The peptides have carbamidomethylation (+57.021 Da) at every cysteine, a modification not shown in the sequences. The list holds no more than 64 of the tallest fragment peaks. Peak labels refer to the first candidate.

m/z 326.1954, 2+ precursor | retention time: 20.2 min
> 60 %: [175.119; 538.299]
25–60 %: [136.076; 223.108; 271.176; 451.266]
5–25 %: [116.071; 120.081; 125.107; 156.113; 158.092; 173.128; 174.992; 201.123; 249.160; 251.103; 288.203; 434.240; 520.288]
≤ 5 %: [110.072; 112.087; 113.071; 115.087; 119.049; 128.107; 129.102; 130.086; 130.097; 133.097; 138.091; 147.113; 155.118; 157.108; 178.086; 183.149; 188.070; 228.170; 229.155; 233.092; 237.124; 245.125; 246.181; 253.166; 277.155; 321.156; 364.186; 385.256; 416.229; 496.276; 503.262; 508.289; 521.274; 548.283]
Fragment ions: none made
Match: unknown
Observed mass: 650.376 Da

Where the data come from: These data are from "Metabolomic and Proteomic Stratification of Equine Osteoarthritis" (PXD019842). Organism of origin: Equus caballus. Experimental condition: material: synovial fluid; extract: ProteoMiner depleted. Digest: trypsin. Mass spectrometer: Q Exactive.